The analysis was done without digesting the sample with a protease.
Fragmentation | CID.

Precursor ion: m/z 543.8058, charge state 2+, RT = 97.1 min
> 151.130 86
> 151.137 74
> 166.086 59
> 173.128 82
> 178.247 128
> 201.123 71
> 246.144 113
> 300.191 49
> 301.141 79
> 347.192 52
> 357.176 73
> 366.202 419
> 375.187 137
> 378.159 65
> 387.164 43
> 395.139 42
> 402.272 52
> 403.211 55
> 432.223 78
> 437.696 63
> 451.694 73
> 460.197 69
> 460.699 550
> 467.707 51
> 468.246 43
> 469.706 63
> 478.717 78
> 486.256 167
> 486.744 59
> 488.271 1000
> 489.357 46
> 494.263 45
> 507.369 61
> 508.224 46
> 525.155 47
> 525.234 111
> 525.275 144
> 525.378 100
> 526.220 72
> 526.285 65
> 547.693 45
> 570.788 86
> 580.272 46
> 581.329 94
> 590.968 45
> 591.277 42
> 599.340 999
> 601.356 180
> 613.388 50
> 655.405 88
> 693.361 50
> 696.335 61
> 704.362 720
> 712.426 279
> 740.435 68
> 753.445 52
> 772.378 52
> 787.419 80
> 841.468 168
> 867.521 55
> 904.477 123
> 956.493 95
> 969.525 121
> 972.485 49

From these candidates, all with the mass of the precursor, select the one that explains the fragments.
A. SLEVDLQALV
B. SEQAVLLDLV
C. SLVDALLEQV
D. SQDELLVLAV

C
Matched b and y ions stand at 2 for A, 1 for B, 12 for C and 1 for D.

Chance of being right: 99%
Fragment ions:
173.128 a2+
201.123 b2+
246.144 y2+
300.191 b3+
357.176 y3-H2O+
375.187 y3+
468.246 b5-H2O+
486.256 b5+
488.271 y4+
581.329 b6-H2O+
599.340 b6+
601.356 y5+
712.426 b7+
787.419 y7+
841.468 b8+
969.525 b9+